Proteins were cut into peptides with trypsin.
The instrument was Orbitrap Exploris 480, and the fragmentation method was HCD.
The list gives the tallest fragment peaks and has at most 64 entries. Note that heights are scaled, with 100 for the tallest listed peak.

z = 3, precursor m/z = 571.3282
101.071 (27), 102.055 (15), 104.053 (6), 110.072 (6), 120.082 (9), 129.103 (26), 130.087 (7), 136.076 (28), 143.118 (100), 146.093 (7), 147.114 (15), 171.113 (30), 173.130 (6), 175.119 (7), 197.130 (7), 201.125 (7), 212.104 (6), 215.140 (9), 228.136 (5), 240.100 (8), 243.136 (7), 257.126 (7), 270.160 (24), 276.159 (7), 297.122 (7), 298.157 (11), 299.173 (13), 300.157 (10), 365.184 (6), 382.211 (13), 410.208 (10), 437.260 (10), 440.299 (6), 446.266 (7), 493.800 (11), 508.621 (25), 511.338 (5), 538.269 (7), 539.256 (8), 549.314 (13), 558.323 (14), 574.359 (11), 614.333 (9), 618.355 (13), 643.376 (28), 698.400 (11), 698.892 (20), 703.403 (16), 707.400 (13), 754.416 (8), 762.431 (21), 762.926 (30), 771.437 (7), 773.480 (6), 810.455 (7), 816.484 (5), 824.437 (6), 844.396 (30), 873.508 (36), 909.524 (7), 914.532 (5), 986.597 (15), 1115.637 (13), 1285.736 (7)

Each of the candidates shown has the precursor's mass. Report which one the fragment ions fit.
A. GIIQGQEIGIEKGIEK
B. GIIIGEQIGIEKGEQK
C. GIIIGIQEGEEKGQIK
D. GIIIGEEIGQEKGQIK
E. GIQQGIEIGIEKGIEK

Option E.

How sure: 0.99
Fragment assignments: 143.118 a2, 873.508 y8, 762.926 y14-NH3++, 171.113 b2, 643.376 y12++, 101.071 Imm-Q, 129.103 y1-H2O, 762.431 y14-H2O++, 698.892 y13-NH3++, 703.403 y6, 986.597 y9, 147.114 y1, 102.055 Imm-E, 558.323 y10++, 1115.637 y10, 707.400 y13++, 549.314 y10-H2O++, 299.173 b3, 574.359 y5, 493.800 y9++, 698.400 y13-H2O++, 410.208 b4-NH3, 300.157 internal GIE, 437.260 y8++, 215.140 internal IE-CO, 276.159 y2, 257.126 internal QQ, 243.136 internal IE, 446.266 y4, 130.087 y1-NH3, 771.437 y14++, 1285.736 y12, 816.484 y7